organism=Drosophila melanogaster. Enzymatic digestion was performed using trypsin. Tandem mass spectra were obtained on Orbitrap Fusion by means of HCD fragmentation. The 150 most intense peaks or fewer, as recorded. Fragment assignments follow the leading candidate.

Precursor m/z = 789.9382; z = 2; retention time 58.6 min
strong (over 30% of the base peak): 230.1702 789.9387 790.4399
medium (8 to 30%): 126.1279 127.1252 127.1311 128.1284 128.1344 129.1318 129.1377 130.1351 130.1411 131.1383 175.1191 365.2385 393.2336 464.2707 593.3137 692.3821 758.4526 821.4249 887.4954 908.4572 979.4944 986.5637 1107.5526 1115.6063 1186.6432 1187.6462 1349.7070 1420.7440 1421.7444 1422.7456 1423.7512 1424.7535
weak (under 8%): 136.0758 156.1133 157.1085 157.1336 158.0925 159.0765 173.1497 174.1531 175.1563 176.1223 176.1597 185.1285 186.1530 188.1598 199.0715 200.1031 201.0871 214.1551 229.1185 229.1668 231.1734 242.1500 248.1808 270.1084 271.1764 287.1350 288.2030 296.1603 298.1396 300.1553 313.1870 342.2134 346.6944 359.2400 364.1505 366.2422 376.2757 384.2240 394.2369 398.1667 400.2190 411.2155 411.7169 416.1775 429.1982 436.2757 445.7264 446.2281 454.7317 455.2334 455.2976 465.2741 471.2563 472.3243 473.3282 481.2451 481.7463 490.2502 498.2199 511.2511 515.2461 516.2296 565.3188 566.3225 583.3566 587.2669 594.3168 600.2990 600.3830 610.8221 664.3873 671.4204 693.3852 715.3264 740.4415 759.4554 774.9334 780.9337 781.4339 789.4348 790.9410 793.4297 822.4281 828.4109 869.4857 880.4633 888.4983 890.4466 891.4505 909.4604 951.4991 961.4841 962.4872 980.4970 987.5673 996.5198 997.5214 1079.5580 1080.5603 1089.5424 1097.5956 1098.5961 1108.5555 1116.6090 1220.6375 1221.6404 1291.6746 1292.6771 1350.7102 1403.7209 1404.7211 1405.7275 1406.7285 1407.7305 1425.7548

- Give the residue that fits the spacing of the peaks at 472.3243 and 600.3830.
  The residue mass of glutamine (Q) is 128.0586, which matches the gap of 128.0587.

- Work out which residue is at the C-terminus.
  R, that is, arginine.

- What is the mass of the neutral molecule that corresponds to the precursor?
  1577.862 Da = 2 × (m/z − 1.00728).

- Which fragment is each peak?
  - 789.9387: precursor^2
- 790.4399: precursor^2 isotope
- 230.1702: tag ion
- 593.3137: b3
- 175.1191: y1
- 1186.6432: y11
- 393.2336: b1
- 127.1311: reporter
- 128.1284: reporter
- 821.4249: b5
- 129.1377: reporter
- 128.1344: reporter
- 129.1318: reporter
- 130.1411: reporter
- 758.4526: y7
- 130.1351: reporter
- 131.1383: reporter
- 1107.5526: b8
- 127.1252: reporter
- 126.1279: reporter
- 692.3821: b4
- 986.5637: y9
- 365.2385: a1
- 908.4572: b6
- 979.4944: b7
- 464.2707: b2
- 1187.6462: y11 isotope
- 887.4954: y8
- 1115.6063: y10
- 890.4466: b6-18
- 1108.5555: b8 isotope
- 565.3188: a3
- 271.1764: y2-17
- 987.5673: y9 isotope
- 961.4841: b7-18
- 822.4281: b5 isotope
- 436.2757: a2
- 594.3168: b3 isotope
- 1220.6375: b9
- 1116.6090: y10 isotope
- 759.4554: y7 isotope
- 359.2400: y3
- 671.4204: y6
- 980.4970: b7 isotope
- 1291.6746: b10
- 158.0925: y1-17
- 342.2134: y3-17
- 287.1350: int. SAQ
- 472.3243: y4
- 909.4604: b6 isotope
- 780.9337: precursor-18^2
- 288.2030: y2
- 693.3852: b4 isotope
- 888.4983: y8 isotope
- 1079.5580: a8
- 157.1336: int. LA-28
- 313.1870: int. AQL
- 600.3830: y5
- 231.1734: tag ion isotope
- 664.3873: a4
- 781.4339: precursor-18^2 isotope
- 200.1031: int. AQ
- 185.1285: int. LA
- 793.4297: a5
- 394.2369: b1 isotope
- 891.4505: b6-18 isotope
- 1221.6404: b9 isotope
- 1292.6771: b10 isotope
- 1097.5956: y10-18
- 455.2976: y4-17
- 201.0871: int. AE
- 790.9410: precursor^2 2nd isotope
- 416.1775: int. ESAQ
- 951.4991: a7
- 159.0765: int. SA
- 242.1500: int. QL
- 366.2422: a1 isotope
- 962.4872: b7-18 isotope
- 880.4633: a6
- 465.2741: b2 isotope
- 400.2190: int. SAQL
- 300.1553: int. AEV
- 229.1185: int. EV
- 583.3566: y5-17
- 136.0758: imm(Y)
- 1080.5603: a8 isotope
- 429.1982: int. AEVE
- 214.1551: int. QL-28
- 869.4857: y8-18
- 1089.5424: b8-18
- 157.1085: y1-18
- 384.2240: int. AQLA
- 176.1223: y1 isotope
- 1098.5961: y10-18 isotope
- 473.3282: y4 isotope
- 740.4415: y7-18
- 566.3225: a3 isotope

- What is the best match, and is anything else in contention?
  {"[+229.1629]-YAEVESAQLAIR": "99%"}

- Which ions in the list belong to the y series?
  y1, y2, y3, y4, y5, y6, y7, y8, y9, y10 and y11.

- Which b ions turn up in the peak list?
  b1, b2, b3, b4, b5, b6, b7, b8, b9 and b10.

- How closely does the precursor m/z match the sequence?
  The deviation from the calculated m/z of 789.9381 is +0.1 ppm.